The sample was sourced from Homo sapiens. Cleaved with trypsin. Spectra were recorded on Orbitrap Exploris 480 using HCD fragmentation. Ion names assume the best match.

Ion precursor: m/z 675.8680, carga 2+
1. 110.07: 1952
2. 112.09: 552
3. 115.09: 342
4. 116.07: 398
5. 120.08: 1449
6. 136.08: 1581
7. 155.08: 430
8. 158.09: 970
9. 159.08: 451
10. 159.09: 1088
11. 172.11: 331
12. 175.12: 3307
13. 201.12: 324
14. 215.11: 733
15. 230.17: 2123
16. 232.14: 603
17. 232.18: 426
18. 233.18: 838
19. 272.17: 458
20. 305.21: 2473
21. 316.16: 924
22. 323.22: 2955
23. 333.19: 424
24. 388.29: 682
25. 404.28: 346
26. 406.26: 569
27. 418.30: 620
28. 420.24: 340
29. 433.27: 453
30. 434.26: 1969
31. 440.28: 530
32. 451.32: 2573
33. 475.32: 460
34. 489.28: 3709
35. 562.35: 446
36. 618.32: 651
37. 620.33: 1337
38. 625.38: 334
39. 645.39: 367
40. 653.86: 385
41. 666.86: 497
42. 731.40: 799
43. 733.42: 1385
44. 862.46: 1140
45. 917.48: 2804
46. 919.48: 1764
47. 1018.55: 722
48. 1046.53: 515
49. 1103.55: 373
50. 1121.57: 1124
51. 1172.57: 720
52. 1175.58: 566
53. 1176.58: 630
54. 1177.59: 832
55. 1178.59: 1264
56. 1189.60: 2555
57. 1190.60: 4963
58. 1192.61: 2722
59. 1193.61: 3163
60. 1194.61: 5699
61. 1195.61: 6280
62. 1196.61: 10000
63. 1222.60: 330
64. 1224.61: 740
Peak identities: 175.12 is y1 | 232.14 is y2 | 333.19 is y3 | 489.28 is y5 | 618.32 is y6 | 731.40 is y7 | 917.48 is y8 | 434.26 is b1 | 620.33 is b2 | 733.42 is b3 | 862.46 is b4 | 919.48 is b5 | 1018.55 is b6 | 158.09 is y1-NH3 | 215.11 is y2-NH3 | 316.16 is y3-NH3 | 406.26 is a1 | 666.86 is precursor-H2O 2+ | 112.09 is immonium R-NH3 | 159.09 is immonium W | 305.21 is whole tag
Putative IDs:
1) [TMTpro]-EWIEGVTGR, 0.99
PTMs: a TMTpro tag on the N-terminus
Formula: C54[13C]7H96N14[15N]2O18
Mass error: -3.7 ppm
Explained intensity: 31%
Bond coverage: 8 of 8
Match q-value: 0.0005
Order taken from the database: none